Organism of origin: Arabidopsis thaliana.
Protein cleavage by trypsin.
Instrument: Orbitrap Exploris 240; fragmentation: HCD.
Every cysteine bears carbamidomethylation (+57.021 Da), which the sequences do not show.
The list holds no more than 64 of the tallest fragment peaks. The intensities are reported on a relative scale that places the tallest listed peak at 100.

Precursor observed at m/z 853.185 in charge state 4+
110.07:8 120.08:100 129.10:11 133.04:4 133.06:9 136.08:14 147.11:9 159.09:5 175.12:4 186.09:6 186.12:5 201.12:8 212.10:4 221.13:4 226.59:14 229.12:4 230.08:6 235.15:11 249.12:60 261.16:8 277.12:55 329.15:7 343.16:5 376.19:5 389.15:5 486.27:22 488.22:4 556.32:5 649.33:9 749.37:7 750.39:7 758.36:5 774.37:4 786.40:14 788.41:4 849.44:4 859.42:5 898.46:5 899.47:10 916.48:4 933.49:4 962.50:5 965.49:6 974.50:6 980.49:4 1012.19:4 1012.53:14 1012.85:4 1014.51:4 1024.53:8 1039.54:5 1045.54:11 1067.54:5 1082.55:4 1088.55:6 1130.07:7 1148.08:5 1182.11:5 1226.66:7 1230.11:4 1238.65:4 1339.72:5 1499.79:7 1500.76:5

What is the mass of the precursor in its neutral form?
3408.711 Da; that is (m/z − 1.00728) times 4.

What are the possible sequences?
  FEVNDLESLTGKYDTVVCLDVLIHYPQNK | 0.99

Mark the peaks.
{"imm. F": 120.08, "a2": 249.12, "b2": 277.12, "y4": 486.27, "y6": 786.40, "imm. Y": 136.08, "y26^3 M+1": 1012.53, "y1-H2O": 129.10, "y7": 899.47, "y5": 649.33, "y1": 147.11, "int. SL": 201.12, "y2": 261.16, "imm. H": 110.07, "y12^2": 750.39, "int. VND": 329.15, "y12": 1499.79, "y10": 1226.66, "b28^3": 1088.55, "int. ND": 230.08, "int. EVN": 343.16, "y11": 1339.72, "b3": 376.19, "int. CLD": 389.15, "int. GK": 186.12, "y20^2": 1182.11, "y9^2": 556.32, "y26^3": 1012.19, "imm. C(cam)": 133.04, "int. VCLD": 488.22, "y21^2": 1238.65, "y20^3": 788.41, "y14^2": 849.44, "int. EV": 229.12}

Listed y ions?
y1, y2, y4, y5, y6, y7, y9, y10, y11, y12, y14, y20, y21 and y26.

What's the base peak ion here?
m/z 120.08 is labelled imm. F, which refers to the immonium ion of phenylalanine.

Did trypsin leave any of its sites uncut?
Yes: after K12 (1 in all).

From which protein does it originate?
Magnesium protoporphyrin IX methyltransferase, chloroplastic (CHLM, Q9SW18), residues 198 to 226.